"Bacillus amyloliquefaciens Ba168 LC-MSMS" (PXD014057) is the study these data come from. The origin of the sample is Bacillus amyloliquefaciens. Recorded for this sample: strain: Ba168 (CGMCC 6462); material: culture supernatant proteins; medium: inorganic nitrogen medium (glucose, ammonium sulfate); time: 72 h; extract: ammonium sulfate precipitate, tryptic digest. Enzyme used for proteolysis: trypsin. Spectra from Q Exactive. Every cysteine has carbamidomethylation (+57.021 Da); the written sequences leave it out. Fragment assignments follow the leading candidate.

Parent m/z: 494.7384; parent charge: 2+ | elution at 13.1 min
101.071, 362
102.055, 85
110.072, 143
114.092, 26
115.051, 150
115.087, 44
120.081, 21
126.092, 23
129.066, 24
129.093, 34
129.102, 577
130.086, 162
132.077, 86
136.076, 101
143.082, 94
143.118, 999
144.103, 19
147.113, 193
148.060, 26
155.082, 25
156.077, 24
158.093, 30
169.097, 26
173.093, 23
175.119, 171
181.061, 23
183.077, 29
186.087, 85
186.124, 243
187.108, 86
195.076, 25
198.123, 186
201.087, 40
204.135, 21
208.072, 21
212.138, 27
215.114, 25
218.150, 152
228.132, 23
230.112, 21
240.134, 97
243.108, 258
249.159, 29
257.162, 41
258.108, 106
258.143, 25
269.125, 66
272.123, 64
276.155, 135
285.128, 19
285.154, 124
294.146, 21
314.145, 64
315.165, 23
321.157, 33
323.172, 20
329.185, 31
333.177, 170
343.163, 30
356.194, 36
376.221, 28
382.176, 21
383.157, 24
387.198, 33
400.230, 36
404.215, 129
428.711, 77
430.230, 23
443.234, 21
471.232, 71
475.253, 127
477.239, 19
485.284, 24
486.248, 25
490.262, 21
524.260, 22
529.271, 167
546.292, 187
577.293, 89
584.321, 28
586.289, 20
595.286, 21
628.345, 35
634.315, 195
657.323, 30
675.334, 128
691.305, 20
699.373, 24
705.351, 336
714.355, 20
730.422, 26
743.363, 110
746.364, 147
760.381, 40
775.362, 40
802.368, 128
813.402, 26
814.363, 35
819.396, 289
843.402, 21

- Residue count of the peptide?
  The peptide has 11 residues.

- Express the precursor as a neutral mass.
  The value is 987.462 Da, the product of (m/z − 1.00728) and 2.

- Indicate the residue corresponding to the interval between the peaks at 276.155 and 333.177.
  Between the peaks lies a gap of 57.022, matching glycine (G), for which the residue mass is 57.021.

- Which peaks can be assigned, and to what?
  y1 148.060
y2 276.155
y3 333.177
y4 404.215
y5 475.253
y6 546.292
y7 675.334
y8 746.364
b2 115.051
b3 243.108
b4 314.145
y2-H2O 258.143
y3-H2O 315.165
y6-NH3 529.271
y7-H2O 657.323
y9-H2O++ 428.711
a3 215.114
internal AGK 257.162
internal AEA 272.123
internal AEAA 343.163
Q immonium 101.071
E immonium 102.055

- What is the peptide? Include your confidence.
  * GGQAEAAAGKE 0.99

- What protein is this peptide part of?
  APC family permease (PV946_16875, A0AAP3YGN8), residues 529 to 539 (not unique: other genes encoding it, 1).

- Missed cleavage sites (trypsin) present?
  Count: 1. Location: after K10.

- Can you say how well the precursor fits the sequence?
  A theoretical m/z of 494.7383 puts the error at +0.1 ppm.